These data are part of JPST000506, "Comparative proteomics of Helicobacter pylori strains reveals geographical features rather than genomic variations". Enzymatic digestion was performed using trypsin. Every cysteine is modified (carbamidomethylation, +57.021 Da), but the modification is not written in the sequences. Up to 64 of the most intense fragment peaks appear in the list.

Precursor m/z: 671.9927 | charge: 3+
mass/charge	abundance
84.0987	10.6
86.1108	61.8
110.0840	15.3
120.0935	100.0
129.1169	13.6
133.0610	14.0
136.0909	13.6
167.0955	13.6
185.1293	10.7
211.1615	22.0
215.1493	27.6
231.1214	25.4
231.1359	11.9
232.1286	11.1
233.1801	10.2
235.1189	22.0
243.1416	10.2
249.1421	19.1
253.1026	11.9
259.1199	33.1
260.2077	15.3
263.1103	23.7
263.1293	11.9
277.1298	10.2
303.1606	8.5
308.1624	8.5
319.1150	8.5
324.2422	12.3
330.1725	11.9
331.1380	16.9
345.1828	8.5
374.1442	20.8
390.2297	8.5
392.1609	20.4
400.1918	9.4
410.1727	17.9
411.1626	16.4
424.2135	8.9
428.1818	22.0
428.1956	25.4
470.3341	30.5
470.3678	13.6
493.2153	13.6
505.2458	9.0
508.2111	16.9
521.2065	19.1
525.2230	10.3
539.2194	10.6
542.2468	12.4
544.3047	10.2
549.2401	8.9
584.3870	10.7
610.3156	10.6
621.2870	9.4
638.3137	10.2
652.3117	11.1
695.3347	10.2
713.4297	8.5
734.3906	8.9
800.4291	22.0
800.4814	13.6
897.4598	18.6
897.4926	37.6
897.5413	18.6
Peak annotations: y2 (260.2077), y4 (470.3341), y5 (584.3870), y6 (713.4297), y7 (800.4291), y8 (897.4926), y11^2 (638.3137), b2 (277.1298), b3 (392.1609), b4 (539.2194), b5 (652.3117), b2-H2O (259.1199), b3-H2O (374.1442), b4-H2O (521.2065)
Proposed sequence: EFDFLSCAFPSENPLLK
Assignment confidence: almost certain, 99%
Runners-up: none in contention
Molecular formula: C93H136N20O28S | Theoretical neutral mass: 2012.9554 Da | Precursor error: +0.4 ppm | Share of listed intensity explained: 24% | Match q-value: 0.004 | Neutral mass: 2012.956 Da | Order not shown by the fragments: E1-F2, C7-F9, P14-L15, L16-K17